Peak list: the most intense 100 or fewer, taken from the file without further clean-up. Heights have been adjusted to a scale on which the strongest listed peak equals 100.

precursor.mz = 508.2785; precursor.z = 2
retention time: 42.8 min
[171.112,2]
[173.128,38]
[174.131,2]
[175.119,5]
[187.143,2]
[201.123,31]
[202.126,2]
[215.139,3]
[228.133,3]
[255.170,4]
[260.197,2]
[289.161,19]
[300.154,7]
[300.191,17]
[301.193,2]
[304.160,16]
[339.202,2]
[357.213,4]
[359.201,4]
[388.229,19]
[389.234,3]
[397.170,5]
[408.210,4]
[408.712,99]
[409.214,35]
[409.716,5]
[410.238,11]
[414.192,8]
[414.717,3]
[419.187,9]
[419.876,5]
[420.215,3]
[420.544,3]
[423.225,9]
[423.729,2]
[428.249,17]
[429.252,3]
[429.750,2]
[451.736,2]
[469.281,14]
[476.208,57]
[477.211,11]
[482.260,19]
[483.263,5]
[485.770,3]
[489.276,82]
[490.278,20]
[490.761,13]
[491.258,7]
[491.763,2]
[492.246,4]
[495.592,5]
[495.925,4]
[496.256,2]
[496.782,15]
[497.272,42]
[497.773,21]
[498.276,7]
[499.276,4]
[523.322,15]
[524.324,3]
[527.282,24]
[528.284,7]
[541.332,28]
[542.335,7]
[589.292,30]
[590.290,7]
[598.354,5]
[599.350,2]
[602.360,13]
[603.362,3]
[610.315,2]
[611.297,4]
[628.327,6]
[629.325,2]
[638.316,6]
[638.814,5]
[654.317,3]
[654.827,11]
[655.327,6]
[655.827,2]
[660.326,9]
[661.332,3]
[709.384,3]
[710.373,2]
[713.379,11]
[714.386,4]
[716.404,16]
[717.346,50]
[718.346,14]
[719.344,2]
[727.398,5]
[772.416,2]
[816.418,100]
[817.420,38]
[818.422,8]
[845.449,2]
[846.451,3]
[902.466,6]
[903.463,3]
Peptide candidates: {"LGENITVNR": "99%"}
Monoisotopic mass: 1014.5458 Da
Precursor error: -3.3 ppm
Matched intensity: 25%
Precursor neutral mass: 1014.542 Da
Annotation:
175.119 → y1 +R
289.161 → y2 +N
388.229 → y3 +V
489.276 → y4 +T
602.360 → y5 +I
716.404 → y6 +N
845.449 → y7 +E
423.225 → y7++
902.466 → y8 +G
451.736 → y8++
171.112 → b2 +LG
300.154 → b3 +E
414.192 → b4 +N
527.282 → b5 +I
628.327 → b6 +T
727.398 → b7 +V
414.717 → y7-NH3++
397.170 → b4-NH3
610.315 → b6-H2O
611.297 → b6-NH3
709.384 → b7-H2O
710.373 → b7-NH3
428.249 → int(NITV)
389.234 → y3 13C
423.729 → y7++ 13C
429.252 → int(NITV) 13C
490.278 → y4 13C
528.284 → b5 13C
603.362 → y5 13C
629.325 → b6 13C
903.463 → y8 13C

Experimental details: The peptides result from digestion with trypsin. For these measurements the instrument was LTQ Orbitrap Velos and fragmentation was done by CID.